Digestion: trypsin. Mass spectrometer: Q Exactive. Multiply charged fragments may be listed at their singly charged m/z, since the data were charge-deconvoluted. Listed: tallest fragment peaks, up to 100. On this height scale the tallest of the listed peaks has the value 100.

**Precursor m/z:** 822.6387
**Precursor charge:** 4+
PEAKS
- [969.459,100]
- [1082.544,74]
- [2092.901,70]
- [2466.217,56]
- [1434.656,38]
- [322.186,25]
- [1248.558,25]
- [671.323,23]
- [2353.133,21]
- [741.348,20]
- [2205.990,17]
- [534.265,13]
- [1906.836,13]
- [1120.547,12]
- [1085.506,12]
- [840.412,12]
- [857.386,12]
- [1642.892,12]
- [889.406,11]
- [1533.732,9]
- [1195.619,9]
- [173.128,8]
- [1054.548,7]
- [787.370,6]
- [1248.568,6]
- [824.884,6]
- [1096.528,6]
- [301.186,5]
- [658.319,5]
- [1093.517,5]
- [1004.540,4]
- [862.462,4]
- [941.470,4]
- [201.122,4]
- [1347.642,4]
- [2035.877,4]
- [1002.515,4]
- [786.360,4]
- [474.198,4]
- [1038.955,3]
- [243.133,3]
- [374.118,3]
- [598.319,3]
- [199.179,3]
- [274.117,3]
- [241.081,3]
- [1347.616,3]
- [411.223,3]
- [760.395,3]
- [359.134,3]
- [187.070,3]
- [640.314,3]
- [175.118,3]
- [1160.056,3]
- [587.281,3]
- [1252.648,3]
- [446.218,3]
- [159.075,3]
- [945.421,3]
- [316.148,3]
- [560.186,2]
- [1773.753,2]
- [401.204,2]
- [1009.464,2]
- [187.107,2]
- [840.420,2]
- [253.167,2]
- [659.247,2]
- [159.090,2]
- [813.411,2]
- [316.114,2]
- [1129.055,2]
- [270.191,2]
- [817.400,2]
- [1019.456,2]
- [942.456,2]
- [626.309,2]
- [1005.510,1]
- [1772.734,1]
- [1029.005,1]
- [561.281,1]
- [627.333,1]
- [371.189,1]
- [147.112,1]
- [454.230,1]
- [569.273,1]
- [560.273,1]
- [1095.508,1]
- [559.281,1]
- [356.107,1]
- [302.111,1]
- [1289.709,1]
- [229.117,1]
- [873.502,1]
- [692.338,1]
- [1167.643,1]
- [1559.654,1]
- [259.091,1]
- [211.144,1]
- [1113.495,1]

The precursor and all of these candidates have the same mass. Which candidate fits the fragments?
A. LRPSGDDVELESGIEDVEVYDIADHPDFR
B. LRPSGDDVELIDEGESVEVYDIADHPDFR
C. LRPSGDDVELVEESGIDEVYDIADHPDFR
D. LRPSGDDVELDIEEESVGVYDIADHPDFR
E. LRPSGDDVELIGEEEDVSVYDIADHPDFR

LRPSGDDVELIGEEEDVSVYDIADHPDFR, candidate E.

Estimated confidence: near certain
Interpreted peaks: 175.118 -> y1+ +R, 322.186 -> y2+ +F, 534.265 -> y4+ +PD, 671.323 -> y5+ +H, 786.360 -> y6+ +D, 857.386 -> y7+ +A, 1085.506 -> y9+ +DI, 1248.568 -> y10+ +Y, 1347.642 -> y11+ +V, 1434.656 -> y12+ +S, 1533.732 -> y13+ +V, 824.884 -> y14++ +D, 889.406 -> y15++ +E, 1906.836 -> y16+ +E, 2035.877 -> y17+ +E, 2092.901 -> y18+ +G, 2205.990 -> y19+ +I, 945.421 -> y25+++, 270.191 -> b2+ +LR, 741.348 -> b7+, 840.420 -> b8+ +V, 969.459 -> b9+ +E, 1082.544 -> b10+ +L, 1195.619 -> b11+ +I, 598.319 -> b11++, 1252.648 -> b12+ +G, 253.167 -> b2-NH3+, 1093.517 -> b20-NH3++, 941.470 -> a9+, 1054.548 -> a10+, 159.075 -> int GE-CO, 187.070 -> int GE, 187.107 -> int VS, 201.122 -> int VE-CO, 229.117 -> int VE, 241.081 -> int EE-H2O, 243.133 -> int EL, 259.091 -> int EE, 316.114 -> int GEE, 356.107 -> int EED-H2O, 374.118 -> int EED, 401.204 -> int DVSV